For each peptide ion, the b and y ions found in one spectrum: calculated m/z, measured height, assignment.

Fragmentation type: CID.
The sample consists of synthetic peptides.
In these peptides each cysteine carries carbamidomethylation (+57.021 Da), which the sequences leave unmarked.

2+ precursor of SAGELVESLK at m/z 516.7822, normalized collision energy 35
m/z=159.0764, y=120, ion=b2
m/z=216.0979, y=50, ion=b3
m/z=260.1969, y=20, ion=y2
m/z=345.1405, y=220, ion=b4
m/z=347.2289, y=180, ion=y3
m/z=437.7477, y=100, ion=y8++
m/z=458.2245, y=250, ion=b5
m/z=473.2662, y=40, ion=y9++
m/z=476.2715, y=370, ion=y4
m/z=557.2930, y=180, ion=b6
m/z=575.3399, y=580, ion=y5
m/z=686.3356, y=100, ion=b7
m/z=688.4240, y=650, ion=y6
m/z=773.3676, y=20, ion=b8
m/z=817.4666, y=90, ion=y7
m/z=874.4880, y=1000, ion=y8
m/z=886.4517, y=50, ion=b9

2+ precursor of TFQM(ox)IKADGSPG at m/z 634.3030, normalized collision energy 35
m/z=249.1234, y=20, ion=b2
m/z=260.1241, y=20, ion=y3
m/z=317.1456, y=10, ion=y4
m/z=377.1819, y=20, ion=b3
m/z=432.1725, y=20, ion=y5
m/z=476.2339, y=10, ion=b8++
m/z=503.2096, y=40, ion=y6
m/z=504.7446, y=20, ion=b9++
m/z=510.2449, y=250, ion=y10++
m/z=524.2173, y=60, ion=b4
m/z=548.2606, y=50, ion=b10++
m/z=583.7792, y=30, ion=y11++
m/z=596.7870, y=40, ion=b11++
m/z=637.3014, y=20, ion=b5
m/z=744.3887, y=60, ion=y8
m/z=765.3964, y=20, ion=b6
m/z=836.4335, y=40, ion=b7
m/z=891.4241, y=90, ion=y9
m/z=951.4604, y=80, ion=b8
m/z=1008.4819, y=70, ion=b9
m/z=1019.4826, y=60, ion=y10
m/z=1095.5139, y=1000, ion=b10

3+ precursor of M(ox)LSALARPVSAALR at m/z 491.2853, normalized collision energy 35
m/z=261.1267, y=160, ion=b2
m/z=348.1588, y=50, ion=b3
m/z=357.2189, y=20, ion=y7++
m/z=380.2127, y=30, ion=b7++
m/z=419.1959, y=40, ion=b4
m/z=435.2694, y=80, ion=y8++
m/z=470.7880, y=260, ion=y9++
m/z=517.3093, y=30, ion=y5
m/z=527.3300, y=450, ion=y10++
m/z=532.2800, y=30, ion=b5
m/z=562.8486, y=430, ion=y11++
m/z=603.3171, y=20, ion=b6
m/z=606.3646, y=1000, ion=y12++
m/z=662.9066, y=80, ion=y13++
m/z=713.4304, y=40, ion=y7

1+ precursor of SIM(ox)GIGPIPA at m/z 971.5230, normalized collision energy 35
m/z=397.2445, y=20, ion=y4
m/z=405.1802, y=20, ion=b4
m/z=454.2660, y=150, ion=y5
m/z=518.2643, y=80, ion=b5
m/z=567.3501, y=30, ion=y6
m/z=575.2858, y=40, ion=b6
m/z=624.3715, y=60, ion=y7
m/z=672.3385, y=80, ion=b7
m/z=771.4069, y=40, ion=y8
m/z=785.4226, y=1000, ion=b8
m/z=882.4753, y=40, ion=b9

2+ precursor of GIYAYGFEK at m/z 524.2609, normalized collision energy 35
m/z=171.1128, y=120, ion=b2
m/z=276.1554, y=40, ion=y2
m/z=334.1761, y=240, ion=b3
m/z=405.2133, y=300, ion=b4
m/z=423.2238, y=70, ion=y3
m/z=439.2082, y=1000, ion=y7++
m/z=480.2453, y=420, ion=y4
m/z=495.7502, y=120, ion=y8++
m/z=568.2766, y=260, ion=b5
m/z=625.2980, y=60, ion=b6
m/z=643.3086, y=540, ion=y5
m/z=714.3457, y=390, ion=y6
m/z=772.3665, y=50, ion=b7
m/z=877.4091, y=870, ion=y7
m/z=901.4091, y=80, ion=b8

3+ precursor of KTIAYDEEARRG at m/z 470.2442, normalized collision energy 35
m/z=230.1499, y=50, ion=b2
m/z=294.6642, y=30, ion=y5++
m/z=359.1855, y=180, ion=y6++
m/z=459.2786, y=10, ion=y4
m/z=498.2307, y=40, ion=y8++
m/z=533.7493, y=120, ion=y9++
m/z=590.2913, y=220, ion=y10++
m/z=640.8151, y=1000, ion=y11++
m/z=692.3614, y=30, ion=b6

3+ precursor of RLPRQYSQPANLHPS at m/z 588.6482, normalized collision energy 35
m/z=203.1026, y=175, ion=y2
m/z=475.7382, y=38, ion=y9++
m/z=515.2831, y=62, ion=b8++
m/z=567.2885, y=12, ion=y5
m/z=599.3280, y=12, ion=b10++
m/z=656.3495, y=188, ion=b11++
m/z=699.3497, y=250, ion=y12++
m/z=712.8915, y=387, ion=b12++
m/z=735.3784, y=12, ion=y7
m/z=781.4210, y=1000, ion=b13++

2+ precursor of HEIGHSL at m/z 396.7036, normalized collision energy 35
m/z=132.1019, y=30, ion=y1
m/z=219.1339, y=260, ion=y2
m/z=267.1088, y=220, ion=b2
m/z=287.6403, y=300, ion=b5++
m/z=331.1562, y=1000, ion=b6++
m/z=356.1928, y=60, ion=y3
m/z=380.1928, y=170, ion=b3
m/z=413.2143, y=40, ion=y4
m/z=437.2143, y=40, ion=b4
m/z=526.2984, y=180, ion=y5
m/z=574.2732, y=310, ion=b5
m/z=655.3409, y=130, ion=y6
m/z=661.3052, y=10, ion=b6

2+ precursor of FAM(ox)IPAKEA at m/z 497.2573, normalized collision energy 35
m/z=219.0975, y=120, ion=y2
m/z=347.1925, y=70, ion=y3
m/z=366.1482, y=340, ion=b3
m/z=388.2122, y=250, ion=b7++
m/z=418.2296, y=30, ion=y4
m/z=423.7231, y=40, ion=y8++
m/z=452.7335, y=470, ion=b8++
m/z=479.2323, y=500, ion=b4
m/z=515.2824, y=1000, ion=y5
m/z=576.2850, y=20, ion=b5
m/z=628.3665, y=270, ion=y6
m/z=647.3221, y=60, ion=b6
m/z=775.4171, y=320, ion=b7
m/z=846.4390, y=20, ion=y8
m/z=904.4597, y=100, ion=b8

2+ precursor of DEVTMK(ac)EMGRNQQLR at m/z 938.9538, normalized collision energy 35
m/z=344.1452, y=10, ion=b3
m/z=416.2616, y=10, ion=y3
m/z=445.1929, y=10, ion=b4
m/z=501.7667, y=80, ion=y8++
m/z=532.2253, y=10, ion=b9++
m/z=544.3202, y=30, ion=y4
m/z=651.3408, y=20, ion=y10++
m/z=658.3631, y=70, ion=y5
m/z=716.8610, y=30, ion=y11++
m/z=731.3267, y=10, ion=b12++
m/z=746.3389, y=20, ion=b6
m/z=767.3849, y=30, ion=y12++
m/z=795.3560, y=20, ion=b13++
m/z=816.9191, y=340, ion=y13++
m/z=871.4857, y=10, ion=y7
m/z=875.3815, y=30, ion=b7
m/z=881.4404, y=1000, ion=y14++
m/z=1002.5262, y=50, ion=y8
m/z=1219.5446, y=40, ion=b10
m/z=1333.5875, y=30, ion=b11
m/z=1461.6461, y=20, ion=b12
m/z=1589.7047, y=20, ion=b13
m/z=1702.7887, y=50, ion=b14

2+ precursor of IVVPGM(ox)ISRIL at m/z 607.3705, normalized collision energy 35
m/z=213.1598, y=180, ion=b2
m/z=245.1860, y=20, ion=y2
m/z=312.2282, y=180, ion=b3
m/z=401.2871, y=20, ion=y3
m/z=451.7600, y=1000, ion=y8++
m/z=485.2811, y=80, ion=b9++
m/z=488.3191, y=40, ion=y4
m/z=501.2943, y=550, ion=y9++
m/z=541.8232, y=290, ion=b10++
m/z=550.8284, y=20, ion=y10++
m/z=601.4032, y=10, ion=y5
m/z=726.4219, y=20, ion=b7
m/z=748.4386, y=10, ion=y6
m/z=805.4600, y=20, ion=y7
m/z=813.4539, y=10, ion=b8
m/z=902.5128, y=770, ion=y8
m/z=969.5550, y=60, ion=b9
m/z=1001.5812, y=100, ion=y9
m/z=1082.6390, y=10, ion=b10

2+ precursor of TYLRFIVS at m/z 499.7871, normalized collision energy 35
m/z=205.1183, y=130, ion=y2
m/z=265.1183, y=220, ion=b2
m/z=367.7316, y=10, ion=y6++
m/z=378.2024, y=80, ion=b3
m/z=397.7316, y=180, ion=b6++
m/z=447.2658, y=1000, ion=b7++
m/z=449.2633, y=10, ion=y7++
m/z=465.2708, y=30, ion=y4
m/z=534.3035, y=40, ion=b4
m/z=621.3719, y=180, ion=y5
m/z=681.3719, y=20, ion=b5
m/z=734.4559, y=510, ion=y6
m/z=794.4559, y=400, ion=b6
m/z=893.5244, y=190, ion=b7

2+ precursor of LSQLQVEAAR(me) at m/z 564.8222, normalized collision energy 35
m/z=189.1346, y=160, ion=y1
m/z=201.1234, y=20, ion=b2
m/z=260.1717, y=150, ion=y2
m/z=329.1819, y=300, ion=b3
m/z=331.2088, y=290, ion=y3
m/z=344.1928, y=30, ion=y6++
m/z=400.7349, y=20, ion=y7++
m/z=442.2660, y=430, ion=b4
m/z=460.2514, y=760, ion=y4
m/z=464.7642, y=580, ion=y8++
m/z=508.2802, y=210, ion=y9++
m/z=559.3198, y=690, ion=y5
m/z=570.3246, y=30, ion=b5
m/z=669.3930, y=360, ion=b6
m/z=687.3784, y=1000, ion=y6
m/z=798.4356, y=130, ion=b7
m/z=800.4625, y=710, ion=y7
m/z=869.4727, y=110, ion=b8
m/z=928.5211, y=110, ion=y8
m/z=940.5098, y=180, ion=b9
m/z=1015.5531, y=30, ion=y9